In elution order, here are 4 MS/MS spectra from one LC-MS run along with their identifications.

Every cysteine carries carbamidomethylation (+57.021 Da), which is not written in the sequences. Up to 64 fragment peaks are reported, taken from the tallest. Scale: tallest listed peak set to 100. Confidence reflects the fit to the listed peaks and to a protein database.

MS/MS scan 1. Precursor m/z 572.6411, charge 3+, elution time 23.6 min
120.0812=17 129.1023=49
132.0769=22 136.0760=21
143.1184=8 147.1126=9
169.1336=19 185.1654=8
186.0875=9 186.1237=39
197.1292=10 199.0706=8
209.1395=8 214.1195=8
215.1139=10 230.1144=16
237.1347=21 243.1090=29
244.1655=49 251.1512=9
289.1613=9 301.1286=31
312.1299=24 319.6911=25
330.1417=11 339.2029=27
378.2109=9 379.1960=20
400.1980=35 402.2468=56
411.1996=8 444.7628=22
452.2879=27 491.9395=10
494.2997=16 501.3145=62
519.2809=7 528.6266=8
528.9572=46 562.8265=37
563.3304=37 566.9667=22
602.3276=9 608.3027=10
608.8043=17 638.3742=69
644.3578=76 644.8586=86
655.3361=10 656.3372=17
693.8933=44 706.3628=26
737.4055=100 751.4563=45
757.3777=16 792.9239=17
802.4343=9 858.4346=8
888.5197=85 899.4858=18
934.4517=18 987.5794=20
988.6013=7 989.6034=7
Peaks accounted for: 289.1613 y3 +GGR; 402.2468 y4 +L; 501.3145 y5 +V; 638.3742 y6 +H; 319.6911 y6++; 751.4563 y7 +L; 888.5197 y8 +H; 444.7628 y8++; 987.5794 y9 +V; 494.2997 y9++; 562.8265 y10++ +H; 644.3578 y11++ +Y; 693.8933 y12++ +V; 737.4055 y13++ +S; 491.9395 y13+++; 243.1090 b3 +GGQ; 330.1417 b4 +S; 608.3027 b11++; 792.9239 y14-NH3++; 312.1299 b4-H2O; 411.1996 b5-H2O; 215.1139 a3; 566.9667 prec-NH3+++; 186.0875 internal GQ; 209.1395 internal HV-CO; 237.1347 internal HV; 251.1512 internal HL; 301.1286 internal YH; 400.1980 internal VYH; 136.0760 imm. Y; 563.3304 y10++ isotope; 644.8586 y11++ isotope
Candidate: GGQSVYHVHLHVLGGR
Posterior probability: 99%

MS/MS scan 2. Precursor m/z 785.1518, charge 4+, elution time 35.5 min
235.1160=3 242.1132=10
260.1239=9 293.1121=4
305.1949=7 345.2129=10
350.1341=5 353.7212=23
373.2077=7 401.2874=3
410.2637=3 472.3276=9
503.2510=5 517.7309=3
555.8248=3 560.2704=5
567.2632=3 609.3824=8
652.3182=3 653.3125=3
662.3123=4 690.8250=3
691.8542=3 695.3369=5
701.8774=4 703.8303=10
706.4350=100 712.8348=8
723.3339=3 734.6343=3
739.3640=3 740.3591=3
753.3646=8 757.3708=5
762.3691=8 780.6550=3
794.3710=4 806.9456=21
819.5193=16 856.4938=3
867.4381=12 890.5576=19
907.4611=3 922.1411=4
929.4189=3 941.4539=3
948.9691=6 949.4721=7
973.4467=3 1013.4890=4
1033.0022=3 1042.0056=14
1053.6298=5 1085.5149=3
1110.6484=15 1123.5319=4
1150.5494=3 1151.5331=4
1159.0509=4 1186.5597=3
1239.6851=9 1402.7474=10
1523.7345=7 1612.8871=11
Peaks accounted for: 401.2874 y3 +ILR; 472.3276 y4 +A; 609.3824 y5 +H; 305.1949 y5++; 706.4350 y6 +P; 353.7212 y6++; 819.5193 y7 +L; 410.2637 y7++; 890.5576 y8 +A; 1053.6298 y9 +Y; 1110.6484 y10 +G; 555.8248 y10++; 1239.6851 y11 +E; 1402.7474 y12 +Y; 701.8774 y12++; 1612.8871 y14 +PI; 806.9456 y14++; 780.6550 prec-H2O++++; 293.1121 internal YE; 350.1341 internal YEG; 503.2510 internal PIYE; 560.2704 internal PIYEG; 723.3339 internal PIYEGY
Candidate: [Carbamyl]-TGIVMDSGDGVTHIVPIYEGYALPHAILR
Posterior probability: 90%

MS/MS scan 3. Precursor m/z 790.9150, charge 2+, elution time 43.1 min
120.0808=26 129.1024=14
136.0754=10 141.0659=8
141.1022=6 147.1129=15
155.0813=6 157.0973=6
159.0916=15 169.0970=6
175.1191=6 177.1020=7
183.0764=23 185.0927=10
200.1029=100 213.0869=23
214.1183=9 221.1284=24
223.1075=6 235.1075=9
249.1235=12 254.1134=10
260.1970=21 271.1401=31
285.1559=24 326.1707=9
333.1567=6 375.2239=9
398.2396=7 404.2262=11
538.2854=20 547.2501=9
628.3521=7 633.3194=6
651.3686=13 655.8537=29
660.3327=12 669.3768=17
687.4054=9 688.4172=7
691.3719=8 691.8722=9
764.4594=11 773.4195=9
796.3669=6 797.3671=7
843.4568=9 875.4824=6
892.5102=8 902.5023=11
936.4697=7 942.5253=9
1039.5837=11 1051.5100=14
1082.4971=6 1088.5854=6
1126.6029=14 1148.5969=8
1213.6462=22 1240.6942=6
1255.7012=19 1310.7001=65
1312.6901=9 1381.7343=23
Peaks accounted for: 147.1129 y1 +K; 260.1970 y2 +L; 375.2239 y3 +D; 538.2854 y4 +Y; 651.3686 y5 +L; 764.4594 y6 +L; 892.5102 y7 +Q; 1039.5837 y8 +F; 1213.6462 y10 +SS; 1310.7001 y11 +P; 655.8537 y11++; 1381.7343 y12 +A; 691.3719 y12++; 200.1029 b2 +AQ; 271.1401 b3 +A; 129.1024 y1-H2O; 875.4824 y7-NH3; 183.0764 b2-NH3; 254.1134 b3-NH3; 141.1022 internal AP-CO; 157.0973 internal PS-CO; 169.0970 internal AP; 185.0927 internal PS; 235.1075 internal SF; 547.2501 internal PSSFQ; 660.3327 internal PSSFQL; 120.0808 imm. F; 136.0754 imm. Y; 691.8722 y12++ isotope
Candidate: AQAPSSFQLLYDLK
Posterior probability: 90%

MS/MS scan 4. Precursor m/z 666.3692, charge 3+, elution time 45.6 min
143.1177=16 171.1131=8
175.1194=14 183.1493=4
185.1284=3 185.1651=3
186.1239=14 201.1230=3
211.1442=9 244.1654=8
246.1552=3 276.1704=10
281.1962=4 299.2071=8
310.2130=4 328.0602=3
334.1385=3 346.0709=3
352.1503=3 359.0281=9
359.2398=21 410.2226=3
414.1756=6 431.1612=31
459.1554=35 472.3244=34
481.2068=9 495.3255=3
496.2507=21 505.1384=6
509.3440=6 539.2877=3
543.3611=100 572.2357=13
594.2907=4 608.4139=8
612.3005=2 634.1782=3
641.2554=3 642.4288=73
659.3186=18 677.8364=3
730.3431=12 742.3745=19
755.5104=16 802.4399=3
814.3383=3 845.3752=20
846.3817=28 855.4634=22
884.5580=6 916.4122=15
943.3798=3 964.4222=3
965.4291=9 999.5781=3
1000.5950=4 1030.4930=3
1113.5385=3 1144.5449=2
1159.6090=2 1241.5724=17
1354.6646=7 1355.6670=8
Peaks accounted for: 175.1194 y1 +R; 246.1552 y2 +A; 359.2398 y3 +I; 472.3244 y4 +I; 543.3611 y5 +A; 642.4288 y6 +V; 755.5104 y7 +L; 884.5580 y8 +E; 999.5781 y9 +D; 1159.6090 y10 +C; 186.1239 b2 +GK; 299.2071 b3 +L; 509.3440 b5 +PI; 608.4139 b6 +V; 1241.5724 b11; 1354.6646 b12 +L; 677.8364 b12++; 281.1962 b3-H2O; 143.1177 internal VA-CO; 171.1131 internal VA; 183.1493 internal LP-CO; 185.1284 internal AI; 211.1442 internal LP; 310.2130 internal PIV; 1355.6670 b12 isotope
Candidate: GKLPIVNDCDELVAIIAR via the M+1 peak
Posterior probability: 90%

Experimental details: The analysed material came from Homo sapiens. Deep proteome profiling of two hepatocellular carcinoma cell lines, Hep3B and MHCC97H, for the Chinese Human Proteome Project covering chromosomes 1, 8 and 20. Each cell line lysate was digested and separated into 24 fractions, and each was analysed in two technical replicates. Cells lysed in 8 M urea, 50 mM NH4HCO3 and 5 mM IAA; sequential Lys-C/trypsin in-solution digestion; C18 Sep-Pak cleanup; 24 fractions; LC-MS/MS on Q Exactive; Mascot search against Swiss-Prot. Conditions of this sample: run type: fraction series; strain: MHCC97H; material: cells; health: hepatocellular carcinoma; method: Q Exactive, data-dependent LC-MS/MS; fraction: fraction 11. Method used for fragmentation: HCD.